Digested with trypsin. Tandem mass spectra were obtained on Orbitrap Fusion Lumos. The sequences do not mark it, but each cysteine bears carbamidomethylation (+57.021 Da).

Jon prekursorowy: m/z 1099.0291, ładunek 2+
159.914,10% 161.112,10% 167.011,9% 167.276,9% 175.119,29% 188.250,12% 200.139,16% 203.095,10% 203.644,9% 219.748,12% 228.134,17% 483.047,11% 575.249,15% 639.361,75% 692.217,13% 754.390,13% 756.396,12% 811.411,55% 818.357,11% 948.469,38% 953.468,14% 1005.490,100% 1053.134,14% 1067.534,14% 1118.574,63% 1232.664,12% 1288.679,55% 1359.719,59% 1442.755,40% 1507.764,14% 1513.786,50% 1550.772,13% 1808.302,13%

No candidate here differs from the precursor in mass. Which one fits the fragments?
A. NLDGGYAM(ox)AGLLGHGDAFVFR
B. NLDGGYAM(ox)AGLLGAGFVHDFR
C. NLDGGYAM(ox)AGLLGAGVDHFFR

NLDGGYAM(ox)AGLLGHGDAFVFR, option A. How many b and y ions match? 10 for A, 7 for B and 7 for C.

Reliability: very high, 99%
Fragment assignments:
y1: 175.119
a2: 200.139
b2: 228.134
y5: 639.361
y6: 754.390
y7: 811.411
y8: 948.469
y9: 1005.490
y10: 1118.574
y12: 1288.679
y13: 1359.719
y14-CH4SO: 1442.755
y15-CH4SO: 1513.786